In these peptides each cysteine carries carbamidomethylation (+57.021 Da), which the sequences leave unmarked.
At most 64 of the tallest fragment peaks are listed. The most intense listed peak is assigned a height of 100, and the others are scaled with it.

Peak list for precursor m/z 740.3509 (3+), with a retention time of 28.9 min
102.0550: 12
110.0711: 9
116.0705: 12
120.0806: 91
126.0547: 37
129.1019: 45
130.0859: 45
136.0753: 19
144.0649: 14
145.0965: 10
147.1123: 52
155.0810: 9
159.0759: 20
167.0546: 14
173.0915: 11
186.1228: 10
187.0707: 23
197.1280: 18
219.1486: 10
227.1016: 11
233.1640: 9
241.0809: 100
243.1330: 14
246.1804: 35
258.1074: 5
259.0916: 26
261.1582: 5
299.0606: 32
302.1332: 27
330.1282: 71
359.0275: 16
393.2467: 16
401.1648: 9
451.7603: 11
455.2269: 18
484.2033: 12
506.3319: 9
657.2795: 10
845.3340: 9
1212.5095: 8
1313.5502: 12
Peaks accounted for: 147.1123 is y1; 246.1804 is y2; 393.2467 is y3; 197.1280 is y3^2+; 506.3319 is y4; 144.0649 is b1; 259.0916 is b2; 330.1282 is b3; 401.1648 is b4; 129.1019 is y1-H2O; 130.0859 is y1-NH3; 241.0809 is b2-H2O; 484.2033 is b5-H2O; 116.0705 is a1; 302.1332 is a3; 145.0965 is AT-CO internal; 155.0810 is AT-H2O internal; 159.0759 is DA-CO internal; 173.0915 is AT internal; 187.0707 is DA internal; 227.1016 is PE internal; 233.1640 is LF-CO internal; 243.1330 is EI internal; 258.1074 is DAA internal; 261.1582 is LF internal; 102.0550 is Imm-E; 120.0806 is Imm-F
Sequence: (ac)-TDAATANGDDRDPEIELFVK (confidence 0.90)
Modifications: acetylation on the N-terminus
Chemical formula: C94H147N25O37
Theoretical neutral mass: 2218.0390 Da
Precursor mass error: -3.6 ppm
Bonds covered: 8 of 19
Protein's organism: Equus caballus
Measured neutral mass: 2218.031 Da

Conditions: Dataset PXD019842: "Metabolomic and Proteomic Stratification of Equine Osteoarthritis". The sample originates from Equus caballus. Synovial fluid from horses with varying osteoarthritis severity was analysed by label-free proteomics, both native and after ProteoMiner depletion. The study aims to find protein markers that stratify osteoarthritis severity. Sample details: material: synovial fluid; extract: ProteoMiner depleted. The protease used was trypsin. Data were collected on Q Exactive.